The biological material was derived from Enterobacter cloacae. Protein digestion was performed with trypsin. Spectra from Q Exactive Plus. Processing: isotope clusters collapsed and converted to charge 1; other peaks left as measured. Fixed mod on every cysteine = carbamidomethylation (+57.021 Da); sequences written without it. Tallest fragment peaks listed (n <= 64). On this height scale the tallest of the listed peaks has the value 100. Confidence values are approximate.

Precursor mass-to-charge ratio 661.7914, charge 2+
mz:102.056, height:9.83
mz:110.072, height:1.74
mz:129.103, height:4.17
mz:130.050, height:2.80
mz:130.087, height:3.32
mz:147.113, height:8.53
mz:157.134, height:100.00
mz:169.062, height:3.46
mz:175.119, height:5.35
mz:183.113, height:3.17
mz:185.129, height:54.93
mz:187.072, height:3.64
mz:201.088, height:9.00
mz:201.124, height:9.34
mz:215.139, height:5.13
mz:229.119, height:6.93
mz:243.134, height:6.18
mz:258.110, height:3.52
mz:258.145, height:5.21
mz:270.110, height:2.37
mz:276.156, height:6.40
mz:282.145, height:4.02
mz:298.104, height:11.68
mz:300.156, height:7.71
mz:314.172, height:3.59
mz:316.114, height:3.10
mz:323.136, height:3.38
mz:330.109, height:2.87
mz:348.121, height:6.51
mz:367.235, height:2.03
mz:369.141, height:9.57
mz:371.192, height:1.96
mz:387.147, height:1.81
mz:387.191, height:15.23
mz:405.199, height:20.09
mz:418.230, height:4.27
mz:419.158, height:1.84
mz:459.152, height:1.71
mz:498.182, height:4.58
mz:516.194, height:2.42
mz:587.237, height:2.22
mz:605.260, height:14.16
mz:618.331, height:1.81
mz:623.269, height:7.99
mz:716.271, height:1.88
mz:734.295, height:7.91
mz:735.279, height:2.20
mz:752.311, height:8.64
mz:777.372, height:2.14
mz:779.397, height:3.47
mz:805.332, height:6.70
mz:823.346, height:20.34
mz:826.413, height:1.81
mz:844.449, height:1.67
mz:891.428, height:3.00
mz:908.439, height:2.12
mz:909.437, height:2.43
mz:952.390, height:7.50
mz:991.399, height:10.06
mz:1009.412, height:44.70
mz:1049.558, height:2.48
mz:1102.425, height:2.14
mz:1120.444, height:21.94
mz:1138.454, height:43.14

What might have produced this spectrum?
ALEWADSQSCR 98%

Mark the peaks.
* 157.134 = a2
* 185.129 = b2
* 1009.412 = y8
* 1138.454 = y9
* 1120.444 = y9-H2O
* 823.346 = y7
* 991.399 = y8-H2O
* 102.056 = imm E
* 752.311 = y6
* 734.295 = y6-H2O
* 805.332 = y7-H2O
* 243.134 = internal-LE
* 175.119 = y1
* 215.139 = internal-LE-CO
* 187.072 = internal-AD
* 314.172 = b3
* 735.279 = y6-NH3

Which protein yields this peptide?
Uncharacterized protein (DM877_11180, A0A4Q2E848), residues 47 to 57.

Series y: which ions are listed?
y1, y6, y7, y8 and y9.